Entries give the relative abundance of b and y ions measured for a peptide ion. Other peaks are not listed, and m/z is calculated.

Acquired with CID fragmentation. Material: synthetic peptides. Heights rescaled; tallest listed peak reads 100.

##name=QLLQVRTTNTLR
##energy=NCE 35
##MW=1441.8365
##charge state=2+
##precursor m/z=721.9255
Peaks
705.389: 100.0 y6
1268.732: 34.0 b11
604.341: 12.0 y5
355.234: 11.0 b3
242.150: 8.0 b2
503.294: 8.0 y4
601.354: 8.0 y10(2+)
657.896: 8.0 y11(2+)
527.804: 7.0 b9(2+)
1155.648: 7.0 b10
544.812: 6.0 y9(2+)
738.462: 6.0 b6
1054.600: 6.0 b9
940.557: 5.0 b8
288.203: 4.0 y2
389.251: 4.0 y3
480.783: 4.0 y8(2+)
431.249: 3.0 y7(2+)
483.293: 3.0 b4
578.328: 3.0 b10(2+)
839.510: 3.0 b7
353.198: 2.0 y6(2+)
582.361: 2.0 b5
634.870: 2.0 b11(2+)
960.559: 2.0 y8
1088.617: 2.0 y9
369.735: 1.0 b6(2+)
861.490: 1.0 y7

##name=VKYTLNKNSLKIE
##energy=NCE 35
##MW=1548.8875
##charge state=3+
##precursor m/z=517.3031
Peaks
661.869: 100.0 y11(2+)
703.398: 18.8 y6
581.335: 15.6 b10(2+)
589.356: 15.6 y5
580.338: 14.1 y10(2+)
645.382: 14.1 b11(2+)
701.924: 14.1 b12(2+)
228.171: 10.9 b2
473.272: 9.4 y8(2+)
502.324: 9.4 y4
725.917: 7.8 y12(2+)
261.145: 6.2 y2
481.277: 6.2 b8(2+)
389.239: 4.7 y3
391.234: 4.7 b3
416.250: 4.7 y7(2+)
424.255: 4.7 b7(2+)
492.282: 4.7 b4
529.814: 4.7 y9(2+)
847.504: 4.7 b7
352.203: 3.1 y6(2+)
605.366: 3.1 b5
719.409: 3.1 b6
246.644: 1.6 b4(2+)

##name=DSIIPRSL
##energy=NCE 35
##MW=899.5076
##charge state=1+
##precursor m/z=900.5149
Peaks
785.488: 100.0 y7
769.420: 22.0 b7
472.288: 13.0 y4
698.456: 11.0 y6
682.388: 6.0 b6
585.372: 5.0 y5
429.234: 3.0 b4

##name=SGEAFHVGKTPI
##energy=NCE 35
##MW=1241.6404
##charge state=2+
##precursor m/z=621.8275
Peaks
1014.500: 100.0 b10
229.155: 99.0 y2
913.453: 83.0 b9
728.336: 68.0 b7
556.280: 52.0 b11(2+)
515.319: 36.0 y5
751.446: 32.0 y7
330.202: 27.0 y3
578.311: 27.0 y11(2+)
785.358: 23.0 b8
492.209: 22.0 b5
485.279: 20.0 y9(2+)
507.754: 20.0 b10(2+)
549.801: 10.0 y10(2+)
614.387: 10.0 y6
898.515: 10.0 y8
629.268: 9.0 b6
376.227: 6.0 y7(2+)
345.140: 5.0 b4
458.297: 5.0 y4
969.552: 5.0 y9
274.103: 3.0 b3
364.672: 3.0 b7(2+)
393.182: 3.0 b8(2+)
457.230: 3.0 b9(2+)
449.761: 2.0 y8(2+)
1111.553: 2.0 b11
315.138: 1.0 b6(2+)

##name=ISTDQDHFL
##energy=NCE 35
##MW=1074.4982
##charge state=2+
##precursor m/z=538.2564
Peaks
875.389: 100.0 y7
962.421: 37.7 y8
472.709: 33.8 b8(2+)
438.198: 32.5 y7(2+)
201.123: 24.7 b2
774.342: 22.1 y6
481.714: 19.5 y8(2+)
659.315: 18.2 y5
417.198: 10.4 b4
531.256: 10.4 y4
279.170: 9.1 y2
416.229: 9.1 y3
660.284: 7.8 b6
797.342: 7.8 b7
944.411: 6.5 b8
399.175: 3.9 b7(2+)
387.674: 2.6 y6(2+)
330.161: 1.3 y5(2+)

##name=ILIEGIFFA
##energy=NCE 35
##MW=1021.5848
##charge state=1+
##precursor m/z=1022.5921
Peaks
933.544: 100.0 b8
786.476: 49.0 b7
639.408: 29.0 b6
796.424: 22.0 y7
526.324: 18.0 b5
683.340: 14.0 y6
554.297: 3.0 y5
469.302: 2.0 b4
384.192: 1.0 y3
497.276: 1.0 y4
909.508: 1.0 y8

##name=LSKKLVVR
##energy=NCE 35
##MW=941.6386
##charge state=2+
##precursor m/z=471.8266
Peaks
614.435: 100.0 y5
371.769: 81.0 y6(2+)
415.285: 61.0 y7(2+)
486.340: 60.0 y4
175.119: 23.0 y1
373.256: 22.0 y3
457.313: 19.0 b4
742.530: 14.0 y6
329.218: 10.0 b3
768.534: 10.0 b7
201.123: 7.0 b2
274.187: 6.0 y2
570.397: 6.0 b5
285.702: 4.0 b5(2+)
384.771: 4.0 b7(2+)
669.466: 2.0 b6
829.562: 2.0 y7
229.160: 1.0 b4(2+)
307.721: 1.0 y5(2+)

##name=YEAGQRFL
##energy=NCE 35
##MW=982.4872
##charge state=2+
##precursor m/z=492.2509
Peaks
691.389: 100.0 y6
293.113: 52.0 b2
426.704: 48.0 b7(2+)
620.352: 22.0 y5
852.400: 14.0 b7
364.150: 12.0 b3
435.271: 10.0 y3
563.330: 5.0 y4
279.170: 4.0 y2
705.331: 4.0 b6
549.230: 3.0 b5
820.431: 3.0 y7
346.198: 2.0 y6(2+)
421.172: 2.0 b4

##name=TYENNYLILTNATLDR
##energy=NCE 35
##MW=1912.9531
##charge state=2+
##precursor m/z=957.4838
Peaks
903.489: 100.0 y8
790.405: 48.0 y7
1016.573: 39.0 y9
1129.658: 35.0 y10
689.358: 24.0 y6
1011.478: 15.0 b8
1124.562: 10.0 b9
825.428: 9.0 y14(2+)
898.394: 9.0 b7
504.278: 8.0 y4
1292.721: 8.0 y11
575.315: 7.0 y5
785.310: 7.0 b6
1225.610: 7.0 b10
1410.690: 5.0 b12
403.230: 4.0 y3
290.146: 3.0 y2
1406.764: 3.0 y12
1520.807: 3.0 y13
1624.822: 3.0 b14
508.204: 2.0 b4
622.247: 2.0 b5
1339.653: 2.0 b11
1511.738: 2.0 b13
1649.849: 2.0 y14
1739.849: 2.0 b15
760.907: 1.0 y13(2+)

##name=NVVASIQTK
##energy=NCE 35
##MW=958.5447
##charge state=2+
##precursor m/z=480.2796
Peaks
746.441: 100.0 y7
647.372: 41.0 y6
214.119: 30.0 b2
313.187: 23.0 b3
576.335: 10.0 y5
471.256: 9.0 b5
384.224: 6.0 b4
489.303: 3.0 y4
373.724: 2.0 y7(2+)
376.219: 2.0 y3
423.258: 2.0 y8(2+)
813.446: 2.0 b8
248.160: 1.0 y2
712.399: 1.0 b7

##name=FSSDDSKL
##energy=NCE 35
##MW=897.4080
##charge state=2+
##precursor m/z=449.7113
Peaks
664.315: 100.0 y6
235.108: 39.0 b2
751.347: 22.0 y7
347.229: 21.0 y3
552.194: 14.0 b5
767.321: 11.0 b7
577.283: 9.0 y5
376.177: 8.0 y7(2+)
462.256: 8.0 y4
437.167: 6.0 b4
384.164: 5.0 b7(2+)
332.661: 3.0 y6(2+)
639.226: 3.0 b6
132.102: 2.0 y1
260.197: 2.0 y2

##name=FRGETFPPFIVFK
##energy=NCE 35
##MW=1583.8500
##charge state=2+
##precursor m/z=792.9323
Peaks
1291.683: 100.0 b11
596.811: 86.0 b10(2+)
738.357: 70.0 b6
1192.615: 70.0 b10
847.508: 60.0 y7
1079.531: 57.0 b9
540.269: 44.0 b9(2+)
646.345: 44.0 b11(2+)
294.181: 30.0 y2
1438.752: 26.0 b12
393.250: 21.0 y3
1281.688: 17.0 y11
1095.624: 15.0 y9
719.880: 14.0 b12(2+)
750.455: 14.0 y6
490.241: 12.0 b4
506.334: 11.0 y4
466.735: 9.0 b8(2+)
835.410: 9.0 b7
994.576: 8.0 y8
591.289: 7.0 b5
304.177: 6.0 b2
418.208: 4.0 b7(2+)
653.402: 4.0 y5
548.315: 3.0 y9(2+)
932.462: 3.0 b8
1224.666: 2.0 y10
1437.789: 2.0 y12
641.348: 1.0 y11(2+)

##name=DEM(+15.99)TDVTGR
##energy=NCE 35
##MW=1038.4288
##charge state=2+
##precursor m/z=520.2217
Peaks
333.188: 100.0 y3
648.331: 100.0 y6
398.187: 86.9 y7(2+)
795.367: 73.7 y7
432.257: 50.0 y4
547.283: 50.0 y5
392.112: 34.2 b3
493.160: 34.2 b4
707.255: 34.2 b6
232.140: 29.0 y2
608.187: 29.0 b5
245.077: 26.3 b2
462.708: 21.1 y8(2+)
808.303: 18.4 b7
216.632: 15.8 y4(2+)
175.119: 2.6 y1

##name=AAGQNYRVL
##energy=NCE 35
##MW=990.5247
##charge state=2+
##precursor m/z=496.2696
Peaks
430.722: 100.0 b8(2+)
664.378: 96.0 y5
425.233: 70.0 y7(2+)
849.458: 59.0 y7
387.271: 52.0 y3
550.335: 44.0 y4
761.369: 38.0 b7
460.751: 22.0 y8(2+)
231.170: 19.0 y2
860.437: 18.0 b8
381.188: 17.0 b7(2+)
328.162: 16.0 b4
396.722: 15.0 y6(2+)
442.204: 14.0 b5
605.268: 14.0 b6
792.436: 8.0 y6
143.081: 3.0 b2
200.103: 3.0 b3